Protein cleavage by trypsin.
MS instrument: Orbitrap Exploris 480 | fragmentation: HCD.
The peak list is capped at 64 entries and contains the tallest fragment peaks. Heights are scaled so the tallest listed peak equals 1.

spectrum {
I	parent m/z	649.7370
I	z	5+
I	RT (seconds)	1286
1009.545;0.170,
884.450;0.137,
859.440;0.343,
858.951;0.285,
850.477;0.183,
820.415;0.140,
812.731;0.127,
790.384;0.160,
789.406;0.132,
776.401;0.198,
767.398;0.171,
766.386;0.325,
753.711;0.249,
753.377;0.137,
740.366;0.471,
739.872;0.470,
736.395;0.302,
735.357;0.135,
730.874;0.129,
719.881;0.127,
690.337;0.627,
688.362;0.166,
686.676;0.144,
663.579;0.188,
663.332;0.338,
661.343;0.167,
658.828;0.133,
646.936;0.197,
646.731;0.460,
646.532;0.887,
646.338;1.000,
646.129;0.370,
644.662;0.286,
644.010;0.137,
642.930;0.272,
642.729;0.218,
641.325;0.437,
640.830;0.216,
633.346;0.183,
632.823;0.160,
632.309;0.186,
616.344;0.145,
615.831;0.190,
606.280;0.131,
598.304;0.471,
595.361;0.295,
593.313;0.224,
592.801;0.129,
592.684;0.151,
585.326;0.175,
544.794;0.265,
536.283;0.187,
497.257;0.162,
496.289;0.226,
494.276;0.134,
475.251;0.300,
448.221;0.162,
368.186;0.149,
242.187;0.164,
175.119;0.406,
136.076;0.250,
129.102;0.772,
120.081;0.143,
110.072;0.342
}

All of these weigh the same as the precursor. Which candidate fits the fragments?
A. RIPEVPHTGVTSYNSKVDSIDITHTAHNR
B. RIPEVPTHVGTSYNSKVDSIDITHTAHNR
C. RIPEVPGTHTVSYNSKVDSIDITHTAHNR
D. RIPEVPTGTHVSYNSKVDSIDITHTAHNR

RIPEVPGTHTVSYNSKVDSIDITHTAHNR, candidate C. The b and y ions that match come to 16 for A, 14 for B, 18 for C and 16 for D.

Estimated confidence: 99%
Annotation: 175.119 = y1, 497.257 = y4, 598.304 = y5, 735.357 = y6, 368.186 = y6^2, 475.251 = y8^2, 632.823 = y11^2, 690.337 = y12^2, 739.872 = y13^2, 536.283 = y14^3, 686.676 = y18^3, 753.377 = y20^3, 496.289 = b4, 595.361 = b5, 850.477 = b8, 494.276 = b9^2, 544.794 = b10^2, 776.401 = b14^2, 730.874 = y13-18^2, 585.326 = b11-18^2, 767.398 = b14-18^2, 646.129 = p-18^5, 646.338 = p-17^5, 110.072 = H immonium, 136.076 = Y immonium, 753.711 = y20^3+i